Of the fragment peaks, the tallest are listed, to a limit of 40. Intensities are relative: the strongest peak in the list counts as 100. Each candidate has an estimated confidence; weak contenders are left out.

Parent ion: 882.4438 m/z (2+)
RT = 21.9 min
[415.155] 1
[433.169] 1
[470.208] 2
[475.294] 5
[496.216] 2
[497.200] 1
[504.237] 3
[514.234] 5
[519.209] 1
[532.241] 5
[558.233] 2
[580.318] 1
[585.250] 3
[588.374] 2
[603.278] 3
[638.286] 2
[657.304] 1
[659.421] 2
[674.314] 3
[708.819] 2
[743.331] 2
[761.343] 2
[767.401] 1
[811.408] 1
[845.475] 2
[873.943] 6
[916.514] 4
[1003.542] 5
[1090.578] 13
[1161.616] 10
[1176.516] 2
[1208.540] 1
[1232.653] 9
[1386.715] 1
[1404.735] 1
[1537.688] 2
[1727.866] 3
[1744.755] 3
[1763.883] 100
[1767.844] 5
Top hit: SGSNSVAASSADAALSLQK
Confidence in the match: very strong
Modifications: none
Formula: C71H122N22O30
Error: +1.9 ppm
Bonds covered: 9 of 18
Neutral mass: 1762.873 Da
Marked peaks:
[415.155] 1 [b5-H2O]
[433.169] 1 [b5]
[470.208] 2 [?]
[475.294] 5 [y4]
[496.216] 2 [?]
[497.200] 1 [?]
[504.237] 3 [?]
[514.234] 5 [?]
[519.209] 1 [?]
[532.241] 5 [b6]
[558.233] 2 [?]
[580.318] 1 [?]
[585.250] 3 [?]
[588.374] 2 [y5]
[603.278] 3 [b7]
[638.286] 2 [?]
[657.304] 1 [?]
[659.421] 2 [?]
[674.314] 3 [b8]
[708.819] 2 [?]
[743.331] 2 [b9-H2O]
[761.343] 2 [b9]
[767.401] 1 [?]
[811.408] 1 [?]
[845.475] 2 [y8]
[873.943] 6 [?]
[916.514] 4 [y9]
[1003.542] 5 [y10]
[1090.578] 13 [y11]
[1161.616] 10 [y12]
[1176.516] 2 [b14]
[1208.540] 1 [?]
[1232.653] 9 [y13]
[1386.715] 1 [?]
[1404.735] 1 [?]
[1537.688] 2 [?]
[1727.866] 3 [?]
[1744.755] 3 [?]
[1763.883] 100 [prec]
[1767.844] 5 [?]

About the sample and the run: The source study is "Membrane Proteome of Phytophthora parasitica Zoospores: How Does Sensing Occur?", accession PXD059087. Organism(s): Phytophthora nicotianae. Proteolytic enzyme: trypsin. Data were collected on timsTOF Pro.